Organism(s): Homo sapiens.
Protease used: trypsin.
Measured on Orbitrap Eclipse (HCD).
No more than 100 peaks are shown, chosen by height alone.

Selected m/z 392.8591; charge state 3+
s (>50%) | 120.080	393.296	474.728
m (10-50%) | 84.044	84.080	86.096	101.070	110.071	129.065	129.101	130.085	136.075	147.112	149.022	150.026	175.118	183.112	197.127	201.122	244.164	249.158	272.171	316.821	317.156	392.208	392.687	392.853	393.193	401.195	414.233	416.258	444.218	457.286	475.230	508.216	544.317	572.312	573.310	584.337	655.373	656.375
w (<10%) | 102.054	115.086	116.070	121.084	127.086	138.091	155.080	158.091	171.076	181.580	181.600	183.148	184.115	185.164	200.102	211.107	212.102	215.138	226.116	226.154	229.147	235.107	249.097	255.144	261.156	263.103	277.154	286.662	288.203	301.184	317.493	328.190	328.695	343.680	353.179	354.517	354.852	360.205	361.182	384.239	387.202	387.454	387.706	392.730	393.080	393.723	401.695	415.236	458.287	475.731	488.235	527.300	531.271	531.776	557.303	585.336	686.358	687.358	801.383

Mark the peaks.
imm(F) = 120.080 | y8²⁺ = 474.728 | y7²⁺ = 401.195 | y1 = 175.118 | y8³⁺ = 316.821 | y2 = 272.171 | y8²⁺+i = 475.230 | imm(K-NH3) = 84.080 | a2 = 201.122 | y4 = 457.286 | y8³⁺+i = 317.156 | imm(E-H2O) = 84.044 | y5 = 572.312 | y5²⁺ = 286.662 | y7²⁺+i = 401.695 | y6²⁺ = 343.680 | y1-NH3 = 158.091 | y8²⁺+2i = 475.731 | y6 = 686.358 | y7 = 801.383 | a1 = 102.054 | imm(F)+i = 121.084 | y4+i = 458.287 | y2-NH3 = 255.144 | y4²⁺ = 229.147 | b2-H2O = 211.107 | y8³⁺+2i = 317.493

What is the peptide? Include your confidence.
{"EVFDNDGKPR": 0.99}